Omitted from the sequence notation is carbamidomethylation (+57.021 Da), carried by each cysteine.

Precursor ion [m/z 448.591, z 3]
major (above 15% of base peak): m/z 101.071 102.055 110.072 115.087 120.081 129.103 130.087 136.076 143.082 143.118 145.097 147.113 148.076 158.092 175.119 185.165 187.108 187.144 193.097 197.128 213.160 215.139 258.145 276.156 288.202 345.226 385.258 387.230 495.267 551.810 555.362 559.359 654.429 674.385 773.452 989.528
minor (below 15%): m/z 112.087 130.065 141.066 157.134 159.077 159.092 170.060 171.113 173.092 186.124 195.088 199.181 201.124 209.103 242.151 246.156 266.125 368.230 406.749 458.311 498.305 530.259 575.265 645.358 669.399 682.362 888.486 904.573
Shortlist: {"AAVITDIRVEEK": "99%"}
Modified residues: none
Elemental formula: C58H102N16O20
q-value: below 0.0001
Peak labels: [(102.06, "imm(E)"), (112.09, "imm(R-NH3)"), (115.09, "a2+"), (129.10, "y1-H2O+"), (130.09, "y1-NH3+"), (143.08, "b2+"), (147.11, "y1+"), (242.15, "b3+"), (258.15, "y2-H2O+"), (276.16, "y2+"), (387.23, "y6++"), (495.27, "y8++"), (498.31, "int(IRVE)"), (551.81, "y9++"), (773.45, "y6+"), (888.49, "y7+"), (989.53, "y8+")]

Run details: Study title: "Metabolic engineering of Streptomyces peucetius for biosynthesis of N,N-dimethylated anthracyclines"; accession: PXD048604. The sample was sourced from Streptomyces peucetius subsp. caesius. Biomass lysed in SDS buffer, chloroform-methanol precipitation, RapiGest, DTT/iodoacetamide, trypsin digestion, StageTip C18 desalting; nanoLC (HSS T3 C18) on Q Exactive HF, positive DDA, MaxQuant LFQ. The digestion used trypsin. The instrument in this experiment was Q Exactive HF; ions were fragmented by HCD.